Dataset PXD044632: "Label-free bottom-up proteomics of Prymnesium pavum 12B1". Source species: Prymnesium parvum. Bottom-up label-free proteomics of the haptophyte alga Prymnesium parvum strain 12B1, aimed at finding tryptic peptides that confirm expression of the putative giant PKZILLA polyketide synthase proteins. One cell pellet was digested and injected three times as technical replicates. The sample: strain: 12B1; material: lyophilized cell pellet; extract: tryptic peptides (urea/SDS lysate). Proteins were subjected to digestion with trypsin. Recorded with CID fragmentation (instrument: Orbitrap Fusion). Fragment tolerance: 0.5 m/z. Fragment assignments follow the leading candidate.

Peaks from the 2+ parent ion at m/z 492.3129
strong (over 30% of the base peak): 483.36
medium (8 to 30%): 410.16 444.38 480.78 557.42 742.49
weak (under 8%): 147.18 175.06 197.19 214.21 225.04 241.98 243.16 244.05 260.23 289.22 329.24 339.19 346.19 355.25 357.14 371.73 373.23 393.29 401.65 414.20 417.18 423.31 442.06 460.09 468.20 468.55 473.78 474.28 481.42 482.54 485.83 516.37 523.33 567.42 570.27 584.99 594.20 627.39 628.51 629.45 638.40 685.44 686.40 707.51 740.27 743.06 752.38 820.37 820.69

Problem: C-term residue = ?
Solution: K, that is, lysine.

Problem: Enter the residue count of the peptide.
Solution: Its length is 10 residues.

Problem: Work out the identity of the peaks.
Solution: parent-H2O^2+ 483.36; y4 444.38; b5-NH3 410.16; y5 557.42; y8 742.49; b6-NH3 523.33; y2 260.23; b8-NH3 707.51; y3 373.23; y8^2+ 371.73; b4-NH3 339.19

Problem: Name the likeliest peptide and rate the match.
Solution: {"QLGGAIALLK": 0.99}

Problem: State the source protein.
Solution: ArsA/GET3 Anion-transporting ATPase-like domain-containing protein (AB1Y20_023638, A0AB34JGU9), residues 249 to 258.

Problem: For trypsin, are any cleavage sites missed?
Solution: No, none.

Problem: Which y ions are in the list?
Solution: y2, y3, y4, y5 and y8.

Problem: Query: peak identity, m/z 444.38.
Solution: The peak at m/z 444.38 is assigned to y4, which represents the last 4 residues (ALLK), charge 1+.